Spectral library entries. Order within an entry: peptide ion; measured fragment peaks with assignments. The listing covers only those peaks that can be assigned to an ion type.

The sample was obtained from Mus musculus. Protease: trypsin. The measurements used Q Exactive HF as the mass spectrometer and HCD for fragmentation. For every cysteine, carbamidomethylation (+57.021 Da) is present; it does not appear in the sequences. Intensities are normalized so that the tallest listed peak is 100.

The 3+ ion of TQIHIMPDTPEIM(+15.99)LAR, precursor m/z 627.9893
158.092	10	y(1)-17
175.119	62	y(1)
213.086	37	b(2)-17
230.113	48	b(2)
246.155	10	y(2)
343.194	17	b(3)
359.238	21	y(3)
364.233	26	IHI internal
423.228	32	y(7)^2+
442.276	55	y(4)-64
452.261	33	a(4)
480.256	96	b(4)
506.275	25	y(4)
555.360	85	y(5)-64
565.346	18	a(5)
593.338	70	b(5)
619.362	34	y(5)
684.402	59	y(6)-64
724.377	31	b(6)
748.397	23	y(6)
781.456	100	y(7)-64
845.454	26	y(7)
936.467	17	b(8)
Certainty: near certain, 99%